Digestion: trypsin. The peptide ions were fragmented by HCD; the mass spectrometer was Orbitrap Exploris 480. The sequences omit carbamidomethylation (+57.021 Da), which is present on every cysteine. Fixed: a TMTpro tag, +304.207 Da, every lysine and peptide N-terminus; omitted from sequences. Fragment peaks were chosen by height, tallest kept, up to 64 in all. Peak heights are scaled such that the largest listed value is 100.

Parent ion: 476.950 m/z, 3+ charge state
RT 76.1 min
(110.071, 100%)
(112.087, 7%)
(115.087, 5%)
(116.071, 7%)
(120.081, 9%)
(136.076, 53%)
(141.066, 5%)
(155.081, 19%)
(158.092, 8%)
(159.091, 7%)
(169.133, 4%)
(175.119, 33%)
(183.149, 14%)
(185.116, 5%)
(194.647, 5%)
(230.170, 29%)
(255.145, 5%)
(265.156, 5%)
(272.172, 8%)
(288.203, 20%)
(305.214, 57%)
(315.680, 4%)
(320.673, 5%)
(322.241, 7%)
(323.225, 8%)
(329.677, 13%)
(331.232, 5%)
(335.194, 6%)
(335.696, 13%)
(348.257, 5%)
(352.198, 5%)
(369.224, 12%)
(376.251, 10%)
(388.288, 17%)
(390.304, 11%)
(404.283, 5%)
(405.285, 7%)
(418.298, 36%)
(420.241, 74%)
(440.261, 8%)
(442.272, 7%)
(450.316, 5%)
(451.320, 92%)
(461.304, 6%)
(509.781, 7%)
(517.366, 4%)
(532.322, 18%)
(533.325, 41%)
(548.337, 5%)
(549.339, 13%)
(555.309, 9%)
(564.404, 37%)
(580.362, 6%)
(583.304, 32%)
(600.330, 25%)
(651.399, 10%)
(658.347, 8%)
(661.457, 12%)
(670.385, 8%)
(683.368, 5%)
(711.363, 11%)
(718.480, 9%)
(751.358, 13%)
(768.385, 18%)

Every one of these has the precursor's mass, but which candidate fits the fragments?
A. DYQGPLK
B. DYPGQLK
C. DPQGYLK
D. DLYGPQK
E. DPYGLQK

Answer: A (DYQGPLK).

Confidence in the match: very high, 99%
Interpreted peaks:
451.320 y(1)
420.241 b(1)
305.214 tag ion
136.076 Y immonium
564.404 y(2)
583.304 b(2)
768.385 b(4)
751.358 b(4)-NH3
661.457 y(3)
711.363 b(3)
555.309 a(2)
718.480 y(4)
331.232 y(3)²⁺
683.368 a(3)